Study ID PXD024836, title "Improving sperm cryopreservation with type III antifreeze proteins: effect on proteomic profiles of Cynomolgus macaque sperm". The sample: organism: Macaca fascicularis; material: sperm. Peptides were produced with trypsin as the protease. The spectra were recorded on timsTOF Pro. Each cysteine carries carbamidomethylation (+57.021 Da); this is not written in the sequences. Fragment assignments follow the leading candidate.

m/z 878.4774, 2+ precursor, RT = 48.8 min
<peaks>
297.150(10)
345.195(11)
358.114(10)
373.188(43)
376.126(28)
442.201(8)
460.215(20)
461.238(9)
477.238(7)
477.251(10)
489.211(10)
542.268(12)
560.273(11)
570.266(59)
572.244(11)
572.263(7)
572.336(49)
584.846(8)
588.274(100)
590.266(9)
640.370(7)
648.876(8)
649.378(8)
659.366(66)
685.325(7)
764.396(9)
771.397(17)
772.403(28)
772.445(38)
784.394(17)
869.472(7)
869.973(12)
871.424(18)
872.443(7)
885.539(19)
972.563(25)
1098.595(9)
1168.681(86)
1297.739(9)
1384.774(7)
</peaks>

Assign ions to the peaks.
- 345.195: a3
- 358.114: int(CSQ-H2O)
- 373.188: b3
- 376.126: int(CSQ)
- 442.201: b4-H2O
- 460.215: b4
- 489.211: int(LCSQ)
- 570.266: b5-H2O
- 572.336: y5
- 584.846: y11++
- 588.274: b5
- 640.370: y12-NH3++
- 648.876: y12++
- 649.378: y12++ iso1
- 659.366: y6
- 685.325: b6
- 772.403: y14++
- 772.445: y7
- 784.394: b7
- 869.472: precursor-H2O++
- 869.973: precursor-NH3++
- 871.424: b8
- 885.539: y8
- 972.563: y9
- 1168.681: y11

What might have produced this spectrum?
VLCSQPVSILSPNTLK
Est. probability: 99%